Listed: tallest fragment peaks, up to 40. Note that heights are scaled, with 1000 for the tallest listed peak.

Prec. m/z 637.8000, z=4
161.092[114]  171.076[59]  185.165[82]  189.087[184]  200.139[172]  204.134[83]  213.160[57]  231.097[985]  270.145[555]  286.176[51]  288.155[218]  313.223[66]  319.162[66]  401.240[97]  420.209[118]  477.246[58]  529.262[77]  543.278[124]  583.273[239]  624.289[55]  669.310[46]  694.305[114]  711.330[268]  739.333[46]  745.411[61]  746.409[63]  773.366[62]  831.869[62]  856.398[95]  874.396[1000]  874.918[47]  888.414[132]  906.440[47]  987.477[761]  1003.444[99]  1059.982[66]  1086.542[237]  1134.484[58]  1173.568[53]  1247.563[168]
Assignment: AKIDDPTDSKPEDWDKPEHIPD 90%
Elemental formula: C111H166N28O41 | Calculated mass: 2547.1765 Da | Precursor error: -2.2 ppm | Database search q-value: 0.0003 | Species: Homo sapiens | Precursor neutral mass: 2547.171 Da | Peptide ends: one end was not made by the enzyme | Residues whose order the peaks leave open: A1-K2, P6-D8, S9-K10, P11-I20, P21-D22
Peak labels: 231.097: y2; 739.333: y12²⁺; 669.310: y17³⁺; 200.139: b2; 313.223: b3; 543.278: b5; 856.398: b8; 773.366: b20³⁺; 477.246: PEHI internal; 529.262: PTDSK internal

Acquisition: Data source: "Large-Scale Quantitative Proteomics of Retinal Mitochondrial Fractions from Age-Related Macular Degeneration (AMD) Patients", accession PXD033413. Biological source: Homo sapiens. enzyme=trypsin. Run on Orbitrap Fusion Lumos.